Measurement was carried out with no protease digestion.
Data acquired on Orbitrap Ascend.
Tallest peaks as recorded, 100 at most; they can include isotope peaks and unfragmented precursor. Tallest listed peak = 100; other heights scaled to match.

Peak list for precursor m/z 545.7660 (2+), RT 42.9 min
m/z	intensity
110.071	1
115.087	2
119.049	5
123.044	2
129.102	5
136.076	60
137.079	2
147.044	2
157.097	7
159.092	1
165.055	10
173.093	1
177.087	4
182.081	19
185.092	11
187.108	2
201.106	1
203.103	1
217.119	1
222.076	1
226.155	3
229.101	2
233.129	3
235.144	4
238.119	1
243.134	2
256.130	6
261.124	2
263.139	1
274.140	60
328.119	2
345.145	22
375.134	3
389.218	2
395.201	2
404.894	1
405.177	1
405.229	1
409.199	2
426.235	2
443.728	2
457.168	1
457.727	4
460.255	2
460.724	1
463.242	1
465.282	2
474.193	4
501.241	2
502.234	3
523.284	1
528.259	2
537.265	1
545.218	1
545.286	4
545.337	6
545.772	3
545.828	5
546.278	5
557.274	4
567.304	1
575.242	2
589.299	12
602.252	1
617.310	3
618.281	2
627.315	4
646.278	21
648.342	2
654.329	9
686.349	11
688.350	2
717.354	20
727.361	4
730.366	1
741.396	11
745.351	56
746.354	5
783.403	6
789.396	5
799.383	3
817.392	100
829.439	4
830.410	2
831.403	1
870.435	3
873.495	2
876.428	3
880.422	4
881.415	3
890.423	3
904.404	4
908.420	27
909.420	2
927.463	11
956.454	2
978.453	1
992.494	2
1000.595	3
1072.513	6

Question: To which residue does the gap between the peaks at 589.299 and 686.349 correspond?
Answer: A difference of 97.050 is observed; it matches proline (P), residue mass 97.053.

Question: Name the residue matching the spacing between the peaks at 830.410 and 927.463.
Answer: The residue matching the gap of 97.053 is proline (P), residue mass 97.053.

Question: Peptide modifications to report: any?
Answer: No.

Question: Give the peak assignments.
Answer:
177.087 y2 +SA
274.140 y3 +P
405.177 y4 +M
502.234 y5 +P
830.410 y8 +KAE
927.463 y9 +P
261.124 b2 +YP
389.218 b3 +K
460.255 b4 +A
589.299 b5 +E
686.349 b6 +P
817.392 b7 +M
409.199 b7²⁺
457.727 b8²⁺ +P
501.241 b9²⁺ +S
256.130 y3-H2O
799.383 b7-H2O
233.129 a2
789.396 a7
157.097 internal PS-CO
185.092 internal PS
201.106 internal PM-CO
226.155 internal PK
229.101 internal PM
426.235 internal PKAE
523.284 internal PKAEP
654.329 internal PKAEPM
136.076 Y immonium
137.079 Y immonium+i

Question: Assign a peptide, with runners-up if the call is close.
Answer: YPKAEPMPSA
Confidence: very strong

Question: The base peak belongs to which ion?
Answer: The ion b7 accounts for m/z 817.392: the first 7 residues (YPKAEPM), charge 1+.

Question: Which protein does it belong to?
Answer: Hepatocyte growth factor-regulated tyrosine kinase substrate (HGS, O14964), residues 289 to 298.